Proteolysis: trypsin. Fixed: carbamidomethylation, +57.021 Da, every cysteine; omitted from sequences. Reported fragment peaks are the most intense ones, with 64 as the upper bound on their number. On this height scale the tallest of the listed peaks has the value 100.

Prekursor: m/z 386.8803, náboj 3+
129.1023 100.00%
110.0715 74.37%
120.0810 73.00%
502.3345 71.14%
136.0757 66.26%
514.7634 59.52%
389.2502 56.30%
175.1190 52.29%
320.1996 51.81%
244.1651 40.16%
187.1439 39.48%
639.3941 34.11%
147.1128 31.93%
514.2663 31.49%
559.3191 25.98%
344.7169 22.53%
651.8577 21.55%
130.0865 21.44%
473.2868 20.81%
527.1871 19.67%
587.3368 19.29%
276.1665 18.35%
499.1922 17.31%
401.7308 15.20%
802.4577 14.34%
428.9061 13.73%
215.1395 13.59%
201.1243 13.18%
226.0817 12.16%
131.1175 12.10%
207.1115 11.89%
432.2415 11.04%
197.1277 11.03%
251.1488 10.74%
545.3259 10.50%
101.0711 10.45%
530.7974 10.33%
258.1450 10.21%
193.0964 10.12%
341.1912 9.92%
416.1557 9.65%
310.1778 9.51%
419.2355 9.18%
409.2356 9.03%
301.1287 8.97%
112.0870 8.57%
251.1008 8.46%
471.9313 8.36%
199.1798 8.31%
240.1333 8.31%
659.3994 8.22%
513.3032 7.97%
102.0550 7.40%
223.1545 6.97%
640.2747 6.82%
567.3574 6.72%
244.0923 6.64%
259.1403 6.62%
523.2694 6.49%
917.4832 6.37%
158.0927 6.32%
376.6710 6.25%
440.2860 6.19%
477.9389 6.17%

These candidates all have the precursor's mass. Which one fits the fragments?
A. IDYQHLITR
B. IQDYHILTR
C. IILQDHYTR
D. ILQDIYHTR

B (IQDYHILTR).

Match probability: 99%
Fragment annotation: 101.0711 -> Imm-Q, 110.0715 -> Imm-H, 112.0870 -> Imm-R-NH3, 136.0757 -> Imm-Y, 158.0927 -> y_1-NH3, 175.1190 -> y_1, 187.1439 -> int(LT-CO), 197.1277 -> int(LT-H2O), 215.1395 -> int(LT), 223.1545 -> int(HI-CO), 244.0923 -> int(QD), 251.1488 -> int(HI), 259.1403 -> y_2-NH3, 276.1665 -> y_2, 301.1287 -> int(YH), 320.1996 -> y_5^2, 389.2502 -> y_3, 401.7308 -> y_6^2, 416.1557 -> int(DYH), 502.3345 -> y_4, 514.2663 -> y_8-H2O^2, 514.7634 -> y_8-NH3^2, 523.2694 -> y_8^2, 639.3941 -> y_5, 640.2747 -> b_5-NH3, 802.4577 -> y_6, 917.4832 -> y_7